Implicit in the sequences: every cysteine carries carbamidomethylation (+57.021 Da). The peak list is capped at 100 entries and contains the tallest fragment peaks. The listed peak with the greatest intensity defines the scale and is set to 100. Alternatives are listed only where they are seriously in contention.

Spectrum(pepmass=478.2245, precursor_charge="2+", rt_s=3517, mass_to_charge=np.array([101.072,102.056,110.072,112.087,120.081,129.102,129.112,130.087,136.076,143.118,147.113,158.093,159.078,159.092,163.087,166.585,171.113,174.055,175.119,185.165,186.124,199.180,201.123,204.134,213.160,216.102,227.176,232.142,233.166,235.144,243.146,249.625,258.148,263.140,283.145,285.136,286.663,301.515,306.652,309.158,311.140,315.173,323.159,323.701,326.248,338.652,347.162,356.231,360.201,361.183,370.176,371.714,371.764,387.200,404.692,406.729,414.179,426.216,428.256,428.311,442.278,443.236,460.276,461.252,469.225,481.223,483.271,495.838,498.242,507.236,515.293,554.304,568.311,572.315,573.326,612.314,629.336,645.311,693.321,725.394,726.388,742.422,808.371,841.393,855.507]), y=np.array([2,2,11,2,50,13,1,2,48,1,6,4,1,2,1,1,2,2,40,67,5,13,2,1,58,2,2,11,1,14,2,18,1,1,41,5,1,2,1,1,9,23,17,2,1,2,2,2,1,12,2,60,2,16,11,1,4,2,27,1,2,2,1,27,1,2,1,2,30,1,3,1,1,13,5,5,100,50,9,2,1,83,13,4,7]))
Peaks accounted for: y1 (175.119) | y2 (232.142) | y3 (361.183) | y4 (498.242) | y4++ (249.625) | y5 (645.311) | y5++ (323.159) | y6 (808.371) | y6++ (404.692) | b2 (311.140) | y1-NH3 (158.093) | a2 (283.145) | precursor-H2O++ (469.225) | internal-FHE (414.179) | Imm-E (102.056) | Imm-H (110.072) | Imm-R-NH3 (112.087) | Imm-F (120.081) | Imm-Y (136.076)
Candidates:
- FYFHEGR (99%)
Modifications: none | Error: -0.4 ppm | Backbone bonds with an ion: 6 of 6 | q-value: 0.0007 | Neutral mass: 954.434 Da | Order taken from the database: none

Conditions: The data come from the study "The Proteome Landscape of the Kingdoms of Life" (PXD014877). The sample: organism: Gallus gallus; fraction: high-pH fraction 7. Protease used: trypsin. The spectra come from Q Exactive, and fragmentation was by HCD.